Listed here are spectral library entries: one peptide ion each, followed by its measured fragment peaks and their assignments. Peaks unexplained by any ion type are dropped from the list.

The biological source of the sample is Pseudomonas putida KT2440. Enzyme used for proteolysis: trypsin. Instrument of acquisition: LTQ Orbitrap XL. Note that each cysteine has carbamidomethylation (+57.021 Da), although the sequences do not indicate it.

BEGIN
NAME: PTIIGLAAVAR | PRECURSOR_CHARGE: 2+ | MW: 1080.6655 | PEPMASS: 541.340
m/z (Th) | intensity | label
----- | ----- | -----
86.097 | 72 | imm L/I
171.113 | 30 | a2
175.119 | 9 | y1
181.097 | 48 | b2-H2O
199.107 | 58 | b2
294.181 | 41 | b3-H2O
312.192 | 37 | b3
397.283 | 6 | internal IIGL
487.299 | 12 | y5
600.382 | 6 | y6
657.403 | 100 | y7
770.486 | 74 | y8
883.572 | 41 | y9
984.619 | 13 | y10
END
Conf.: near certain, 99%

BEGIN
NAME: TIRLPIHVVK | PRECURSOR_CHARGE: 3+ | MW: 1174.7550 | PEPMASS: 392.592
m/z (Th) | intensity | label
----- | ----- | -----
84.081 | 67 | imm K-NH3
86.097 | 80 | imm L/I
110.072 | 100 | imm H
129.102 | 60 | y1-H2O
130.086 | 36 | y1-NH3
147.113 | 45 | y1
187.144 | 29 | a2
209.139 | 5 | internal HV-CO
237.134 | 32 | internal HV
241.658 | 35 | y4²⁺
246.181 | 5 | y2
291.191 | 20 | b5²⁺
345.249 | 11 | y3
371.237 | 4 | b3
416.263 | 43 | b7²⁺
465.798 | 11 | b8²⁺
482.307 | 19 | y4
484.323 | 45 | b4
666.461 | 11 | a6
694.461 | 46 | b6
END
Conf.: near certain, 99%